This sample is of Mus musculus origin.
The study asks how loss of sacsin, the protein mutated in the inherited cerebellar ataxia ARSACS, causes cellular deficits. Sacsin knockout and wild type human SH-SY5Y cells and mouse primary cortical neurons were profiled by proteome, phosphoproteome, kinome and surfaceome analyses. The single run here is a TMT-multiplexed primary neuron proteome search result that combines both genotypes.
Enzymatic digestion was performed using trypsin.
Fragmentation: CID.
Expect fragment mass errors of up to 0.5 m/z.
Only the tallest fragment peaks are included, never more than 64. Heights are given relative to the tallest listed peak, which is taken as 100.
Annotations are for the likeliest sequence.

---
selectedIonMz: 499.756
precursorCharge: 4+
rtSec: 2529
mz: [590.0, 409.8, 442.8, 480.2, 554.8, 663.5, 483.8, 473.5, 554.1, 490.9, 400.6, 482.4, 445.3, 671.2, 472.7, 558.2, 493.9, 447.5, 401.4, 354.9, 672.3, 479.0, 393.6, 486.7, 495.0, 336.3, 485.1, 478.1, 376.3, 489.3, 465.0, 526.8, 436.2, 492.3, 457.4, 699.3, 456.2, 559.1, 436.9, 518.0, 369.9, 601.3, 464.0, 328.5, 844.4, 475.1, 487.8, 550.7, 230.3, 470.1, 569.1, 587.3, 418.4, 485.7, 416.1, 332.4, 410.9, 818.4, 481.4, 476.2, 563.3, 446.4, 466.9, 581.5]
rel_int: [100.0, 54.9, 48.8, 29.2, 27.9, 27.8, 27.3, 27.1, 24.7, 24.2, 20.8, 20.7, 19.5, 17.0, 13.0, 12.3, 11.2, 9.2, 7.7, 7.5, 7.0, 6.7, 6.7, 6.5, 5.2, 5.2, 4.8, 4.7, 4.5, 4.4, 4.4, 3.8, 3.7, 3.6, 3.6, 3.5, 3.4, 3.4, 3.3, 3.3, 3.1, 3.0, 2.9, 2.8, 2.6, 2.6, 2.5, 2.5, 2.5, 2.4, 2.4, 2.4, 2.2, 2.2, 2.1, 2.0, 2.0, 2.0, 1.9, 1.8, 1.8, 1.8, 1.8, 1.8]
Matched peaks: 376.3 y1, 409.8 b6 2+, 442.8 y9 3+, 445.3 b7 2+, 472.7 y6 2+, 480.2 y10 3+, 554.1 y7 2+, 558.2 b4, 559.1 b4 M+1, 590.0 y8 2+, 663.5 y9 2+, 671.2 b5 or b10 2+
What it could be:
  [TMT6plex]-AAADLM[Oxidation]AYC[Carbamidomethyl]EAHAK[TMT6plex], 99%
Chemical formula: C80[13C]8H140N20[15N]2O26S2
Calculated monoisotopic mass: 1994.9960 Da
Bond coverage: 6 of 13
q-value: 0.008
From protein: Guanine nucleotide-binding protein G(I)/G(S)/G(O) subunit gamma-2 (Gng2, P63213)
Protein's organism: Mus musculus
Measured neutral mass: 1994.995 Da
Residues whose order the peaks leave open: A1-D4, C9-A13